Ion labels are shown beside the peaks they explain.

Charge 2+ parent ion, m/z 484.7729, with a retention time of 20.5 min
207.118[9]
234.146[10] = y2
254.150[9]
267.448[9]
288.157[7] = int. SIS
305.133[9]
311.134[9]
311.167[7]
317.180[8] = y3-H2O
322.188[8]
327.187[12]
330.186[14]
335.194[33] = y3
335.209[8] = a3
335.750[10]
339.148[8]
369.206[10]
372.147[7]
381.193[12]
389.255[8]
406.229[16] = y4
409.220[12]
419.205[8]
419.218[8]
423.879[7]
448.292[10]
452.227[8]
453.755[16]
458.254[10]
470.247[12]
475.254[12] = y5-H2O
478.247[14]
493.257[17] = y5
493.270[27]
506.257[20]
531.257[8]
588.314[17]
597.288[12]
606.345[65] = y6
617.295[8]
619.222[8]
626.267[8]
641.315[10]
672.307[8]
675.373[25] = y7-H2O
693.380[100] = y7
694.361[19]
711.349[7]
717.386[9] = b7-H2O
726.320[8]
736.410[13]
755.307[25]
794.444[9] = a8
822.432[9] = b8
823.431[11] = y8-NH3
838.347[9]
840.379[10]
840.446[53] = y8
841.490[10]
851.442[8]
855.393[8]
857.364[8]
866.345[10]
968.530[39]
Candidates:
1) KFSISATSK (almost certain)
PTMs: none | Chemical formula: C43H73N11O14 | Calculated mass: 967.5338 Da | Precursor error: -2.7 ppm | Intensity explained: 42% | Cleavages seen: 8 of 8 | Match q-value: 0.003 | Measured neutral mass: 967.531 Da | Specificity: one end was not made by the enzyme | Stretches of unproven order: none

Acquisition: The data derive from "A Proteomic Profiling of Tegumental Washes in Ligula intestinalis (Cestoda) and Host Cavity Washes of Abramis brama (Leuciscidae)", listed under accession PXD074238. Sample details: extract: PBS wash with protease inhibitors. Proteolysis was carried out with trypsin. These spectra were measured on timsTOF Pro.